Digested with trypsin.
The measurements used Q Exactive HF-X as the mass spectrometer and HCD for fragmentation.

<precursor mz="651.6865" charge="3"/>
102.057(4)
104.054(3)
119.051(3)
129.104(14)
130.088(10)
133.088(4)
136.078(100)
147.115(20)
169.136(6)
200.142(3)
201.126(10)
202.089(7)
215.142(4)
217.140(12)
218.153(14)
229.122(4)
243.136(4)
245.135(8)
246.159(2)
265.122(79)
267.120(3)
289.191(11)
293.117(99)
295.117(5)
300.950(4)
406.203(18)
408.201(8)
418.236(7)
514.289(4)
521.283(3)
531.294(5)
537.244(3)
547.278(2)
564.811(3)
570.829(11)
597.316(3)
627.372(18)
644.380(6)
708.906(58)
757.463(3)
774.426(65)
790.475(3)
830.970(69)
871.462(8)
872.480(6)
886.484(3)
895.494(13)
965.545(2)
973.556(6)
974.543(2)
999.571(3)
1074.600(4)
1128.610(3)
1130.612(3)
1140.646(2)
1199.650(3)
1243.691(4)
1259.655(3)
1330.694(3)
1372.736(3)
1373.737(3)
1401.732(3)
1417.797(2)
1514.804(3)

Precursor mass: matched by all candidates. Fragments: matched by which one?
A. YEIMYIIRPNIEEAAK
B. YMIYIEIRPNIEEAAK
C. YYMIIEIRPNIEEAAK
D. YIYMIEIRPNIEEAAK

Answer: A

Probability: 0.99
Interpreted peaks: 147.115 [y1] | 218.153 [y2] | 289.191 [y3] | 418.236 [y4] | 547.278 [y5] | 871.462 [y8] | 514.289 [y9 2+] | 1140.646 [y10] | 570.829 [y10 2+] | 627.372 [y11 2+] | 708.906 [y12 2+] | 774.426 [y13 2+] | 830.970 [y14 2+] | 895.494 [y15 2+] | 293.117 [b2] | 406.203 [b3] | 537.244 [b4] | 129.104 [y1-H2O] | 130.088 [y1-NH3] | 200.142 [y2-H2O] | 201.126 [y2-NH3] | 886.484 [y15-H2O 2+] | 265.122 [a2] | 215.142 [int. EI-CO] | 217.140 [int. IM-CO] | 243.136 [int. EI] | 245.135 [int. IM] | 267.120 [int. MY-CO] | 295.117 [int. MY] | 408.201 [int. IMY] | 521.283 [int. IMYI] | 102.057 [imm E] | 104.054 [imm M] | 136.078 [imm Y]
Likely interfering peptide: DLTTDLIINER [z=2] - 229.122 [b2] | 531.294 [y4] | 644.380 [y5] | 757.463 [y6] | 1074.600 [y9]